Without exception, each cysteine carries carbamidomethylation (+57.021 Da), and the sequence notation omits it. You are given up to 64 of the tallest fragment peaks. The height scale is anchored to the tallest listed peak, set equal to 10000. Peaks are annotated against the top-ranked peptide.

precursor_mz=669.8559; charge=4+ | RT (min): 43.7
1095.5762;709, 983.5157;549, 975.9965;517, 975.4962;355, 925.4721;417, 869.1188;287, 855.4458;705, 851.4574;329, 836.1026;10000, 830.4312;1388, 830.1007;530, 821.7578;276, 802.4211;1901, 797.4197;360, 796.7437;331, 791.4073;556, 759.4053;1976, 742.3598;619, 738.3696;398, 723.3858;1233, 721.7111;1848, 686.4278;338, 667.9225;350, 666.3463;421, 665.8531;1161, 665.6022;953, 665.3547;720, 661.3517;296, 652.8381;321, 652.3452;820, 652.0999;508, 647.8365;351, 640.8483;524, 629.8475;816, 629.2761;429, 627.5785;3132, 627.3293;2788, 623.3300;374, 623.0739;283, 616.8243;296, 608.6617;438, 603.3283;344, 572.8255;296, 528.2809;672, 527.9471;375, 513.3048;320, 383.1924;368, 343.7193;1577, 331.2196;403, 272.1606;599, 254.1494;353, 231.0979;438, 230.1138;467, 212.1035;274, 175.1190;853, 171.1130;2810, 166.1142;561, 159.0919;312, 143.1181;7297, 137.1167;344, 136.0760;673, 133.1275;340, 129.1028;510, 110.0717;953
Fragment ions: 175.1190 = y1, 331.2196 = y2, 166.1142 = y2^2, 686.4278 = y5, 343.7193 = y5^2, 572.8255 = y9^2, 629.8475 = y10^2, 527.9471 = y12^3, 975.4962 = y16^2, 721.7111 = y18^3, 759.4053 = y19^3, 802.4211 = y20^3, 836.1026 = y21^3, 627.3293 = y21^4, 869.1188 = y22^3, 652.0999 = y22^4, 171.1130 = b2, 272.1606 = b3, 1095.5762 = b11, 616.8243 = b12^2, 254.1494 = b3-H2O, 383.1924 = b4-H2O, 143.1181 = a2, 665.3547 = precursor-H2O^4, 665.6022 = precursor-NH3^4, 231.0979 = TE internal, 110.0717 = imm H, 159.0919 = imm W, 528.2809 = y12^3+i, 627.5785 = y21^4+i, 652.3452 = y22^4+i, 665.8531 = precursor-NH3^4+i, 975.9965 = y16^2+i
Top hit: AVTELGRPAAEHWNSQKDLLERR
Match probability: 99%
Modifications: none
Chemical formula: C115H186N38O36
Calculated mass: 2675.3892 Da
Mass error: +2.0 ppm
Bond coverage: 13 of 22
Observed mass: 2675.394 Da
Order taken from the database: G6-R7, P8-E11, S15-D18, L19-E21

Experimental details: Material from Homo sapiens was analysed. The sample: extract: whole proteome; method: triplex SILAC (light/medium/heavy), basic reversed-phase fractionation, Q Exactive; silac mix: light DMSO, medium lenalidomide 1 uM, heavy lenalidomide 10 uM; fraction: 11. The experiment used HCD for fragmentation.